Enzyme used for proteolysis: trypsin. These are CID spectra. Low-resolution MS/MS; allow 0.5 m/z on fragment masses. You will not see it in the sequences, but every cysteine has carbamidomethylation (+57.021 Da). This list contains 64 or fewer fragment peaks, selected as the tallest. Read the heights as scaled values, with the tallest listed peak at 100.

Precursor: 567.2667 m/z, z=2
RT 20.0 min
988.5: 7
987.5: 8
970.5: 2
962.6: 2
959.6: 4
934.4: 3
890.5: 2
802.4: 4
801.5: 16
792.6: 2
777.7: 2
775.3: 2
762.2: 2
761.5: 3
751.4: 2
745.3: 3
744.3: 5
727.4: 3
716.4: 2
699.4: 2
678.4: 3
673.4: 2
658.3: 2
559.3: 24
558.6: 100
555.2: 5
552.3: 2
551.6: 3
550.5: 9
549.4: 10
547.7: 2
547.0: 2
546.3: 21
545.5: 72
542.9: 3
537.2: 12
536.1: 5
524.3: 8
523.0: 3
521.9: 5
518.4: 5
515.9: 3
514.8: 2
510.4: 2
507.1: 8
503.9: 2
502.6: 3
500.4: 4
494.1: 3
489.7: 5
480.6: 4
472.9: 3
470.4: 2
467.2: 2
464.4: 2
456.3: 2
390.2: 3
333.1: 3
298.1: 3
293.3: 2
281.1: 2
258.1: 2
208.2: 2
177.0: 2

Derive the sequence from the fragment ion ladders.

The uncharged mass of the precursor at m/z 567.2667 (2+) is 1132.519 Da.

y series read C-terminus first; origin at water plus a proton (19.018):
y2 333.1: +314.1 = a gap that could be K/Q + W
y3 390.2: +57.1 = G
y 518.4: +128.2 = a gap that could be K/Q, or A + G
y 678.4: +160.0 = C(+57.02)
y 934.4: +256.0 = a mass that would fit K/Q + K/Q
Spacing between the final y ion and MH+: 199.1 = a gap that could be A + K/Q

b ladder as read from the N-terminus, with a proton (1.007) as the base:
b 673.4: +672.4 = a gap (residues unknown)
b 744.3: +70.9 = A
b 801.5: +57.2 = G
b 987.5: +186.0 = W
Going from the last b ion to the whole peptide (MH+ minus water): 128.0 = K/Q

The complement of y 518.4 lies 57.3 from b 673.4: G

These steps get as far as [199.1 Da][256.0 Da]CGAGW(K/Q), leaving the gaps open.

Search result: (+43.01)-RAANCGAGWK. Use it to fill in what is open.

(+43.01)-R accounts for the 199.1 gap (calc. 199.107).
AAN accounts for the 256.0 gap (calc. 256.117).
Its calculated mass is 1132.520 Da, and the precursor gives 1132.519.

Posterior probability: 85%
Peak assignments: y2+ +WK = 333.1, y3+ +G = 390.2, y5+ +GA = 518.4, y6+ +C = 678.4, y9+ +AAN = 934.4, b6+ = 673.4, b7+ +A = 744.3, b8+ +G = 801.5, b9+ +W = 987.5, b7-NH3+ = 727.4, b9-NH3+ = 970.5, precursor-H2O++ = 558.6, b7+ isotope = 745.3, b8+ isotope = 802.4